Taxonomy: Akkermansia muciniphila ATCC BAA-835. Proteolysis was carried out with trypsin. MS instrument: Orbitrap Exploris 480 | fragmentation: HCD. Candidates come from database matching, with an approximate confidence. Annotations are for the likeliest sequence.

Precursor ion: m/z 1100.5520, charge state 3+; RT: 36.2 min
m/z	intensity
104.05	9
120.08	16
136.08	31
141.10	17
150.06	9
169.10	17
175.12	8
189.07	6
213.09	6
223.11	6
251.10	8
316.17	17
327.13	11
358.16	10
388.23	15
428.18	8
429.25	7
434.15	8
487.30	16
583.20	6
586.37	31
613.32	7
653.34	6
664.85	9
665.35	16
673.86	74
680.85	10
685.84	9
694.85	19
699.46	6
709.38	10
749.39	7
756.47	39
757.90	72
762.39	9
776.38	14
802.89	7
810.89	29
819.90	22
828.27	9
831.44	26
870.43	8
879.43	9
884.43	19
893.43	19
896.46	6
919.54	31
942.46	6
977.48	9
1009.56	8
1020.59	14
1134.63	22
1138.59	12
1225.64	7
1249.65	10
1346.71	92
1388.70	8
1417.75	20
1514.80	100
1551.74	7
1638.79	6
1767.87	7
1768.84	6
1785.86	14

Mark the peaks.
| m/z | ion |
|---|---|
| 175.12 | y(1) +R |
| 388.23 | y(3) +NV |
| 487.30 | y(4) +V |
| 586.37 | y(5) +V |
| 699.46 | y(6) +I |
| 756.47 | y(7) +G |
| 919.54 | y(8) +Y |
| 1020.59 | y(9) +T |
| 1134.63 | y(10) +N |
| 1249.65 | y(11) +D |
| 1346.71 | y(12) +P |
| 673.86 | y(12)^2+ |
| 1417.75 | y(13) +A |
| 709.38 | y(13)^2+ |
| 1514.80 | y(14) +P |
| 757.90 | y(14)^2+ |
| 831.44 | y(15)^2+ +F |
| 169.10 | b(2) +AP |
| 316.17 | b(3) +F |
| 429.25 | b(4) +I |
| 653.34 | b(6) +SH |
| 896.46 | b(8) +KD |
| 1009.56 | b(9) +I |
| 1138.59 | b(10) +E |
| 613.32 | b(11)^2+ +S |
| 694.85 | b(12)^2+ +Y |
| 1551.74 | b(13) +Y |
| 776.38 | b(13)^2+ |
| 1638.79 | b(14) +S |
| 819.90 | b(14)^2+ |
| 1785.86 | b(15) +F |
| 893.43 | b(15)^2+ |
| 977.48 | b(17)^2+ +PA |
| 664.85 | y(12)-18^2+ |
| 665.35 | y(12)-17^2+ |
| 749.39 | y(14)-17^2+ |
| 879.43 | b(8)-17 |
| 685.84 | b(12)-18^2+ |
| 810.89 | b(14)-18^2+ |
| 1768.84 | b(15)-17 |
| 884.43 | b(15)-18^2+ |
| 141.10 | a(2) |
| 213.09 | int. PD |
| 223.11 | int. SY-28 |
| 251.10 | int. SY |
| 327.13 | int. PDN |
| 428.18 | int. PDNT |
| 120.08 | imm F |
| 136.08 | imm Y |

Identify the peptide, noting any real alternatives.
APFISHKDIESYYSFPAPDNTYGIVVNVR
Reliability: 0.99

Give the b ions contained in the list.
b2, b3, b4, b6, b8, b9, b10, b11, b12, b13, b14, b15 and b17.

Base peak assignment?
What appears at m/z 1514.80 is y(14), namely the last 14 residues (PAPDNTYGIVVNVR), charge 1+.